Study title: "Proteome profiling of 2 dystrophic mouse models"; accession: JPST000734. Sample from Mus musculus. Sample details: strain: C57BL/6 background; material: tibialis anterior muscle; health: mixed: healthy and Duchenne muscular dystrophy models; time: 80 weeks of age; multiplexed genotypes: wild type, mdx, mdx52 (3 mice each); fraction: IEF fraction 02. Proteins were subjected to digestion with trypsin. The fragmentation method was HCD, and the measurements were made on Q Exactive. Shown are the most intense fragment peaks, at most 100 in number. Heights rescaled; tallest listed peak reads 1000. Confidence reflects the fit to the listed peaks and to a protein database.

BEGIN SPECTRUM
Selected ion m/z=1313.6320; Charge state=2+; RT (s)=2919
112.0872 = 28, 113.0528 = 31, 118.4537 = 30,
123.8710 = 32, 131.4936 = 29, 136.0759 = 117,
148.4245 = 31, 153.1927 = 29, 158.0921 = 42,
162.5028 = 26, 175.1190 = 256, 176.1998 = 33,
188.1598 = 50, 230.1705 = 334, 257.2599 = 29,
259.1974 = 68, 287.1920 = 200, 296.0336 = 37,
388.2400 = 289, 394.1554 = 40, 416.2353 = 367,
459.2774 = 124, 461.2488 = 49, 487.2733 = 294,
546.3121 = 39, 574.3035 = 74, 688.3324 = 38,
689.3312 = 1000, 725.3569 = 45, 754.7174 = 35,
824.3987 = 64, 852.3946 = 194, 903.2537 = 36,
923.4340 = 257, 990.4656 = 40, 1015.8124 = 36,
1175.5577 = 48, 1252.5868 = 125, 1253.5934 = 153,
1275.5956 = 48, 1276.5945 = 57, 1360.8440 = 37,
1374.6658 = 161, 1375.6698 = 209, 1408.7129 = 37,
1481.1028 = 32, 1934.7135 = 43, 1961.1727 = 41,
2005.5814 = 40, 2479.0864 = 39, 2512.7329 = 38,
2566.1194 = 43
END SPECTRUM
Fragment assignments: 175.1190 [y1 +R]; 461.2488 [y4 +ASQ]; 725.3569 [y6 +TY]; 1275.5956 [y12]; 1374.6658 [y13 +V]; 287.1920 [b1 +[TMT6plex]-G]; 416.2353 [b2 +E]; 487.2733 [b3 +A]; 574.3035 [b4 +S]; 689.3312 [b5 +D]; 852.3946 [b6 +Y]; 923.4340 [b7 +A]; 1252.5868 [b10 +TLD]; 158.0921 [y1-NH3]; 259.1974 [a1]; 388.2400 [a2]; 459.2774 [a3]; 546.3121 [a4]; 824.3987 [a6]; 112.0872 [imm R-NH3]; 136.0759 [imm Y]; 230.1705 [tag ion]; 1253.5934 [b10 iso1]; 1276.5945 [y12 iso1]; 1375.6698 [y13 iso1]
Call: [TMT6plex]-GEASDYATLDVTGGAYTTYASQR, probability 99%
PTMs: a TMT 6/10/11-plex tag on the N-terminus; Precursor mass error: +3.7 ppm; Explained intensity: 82%; Cleavages seen: 12 of 22; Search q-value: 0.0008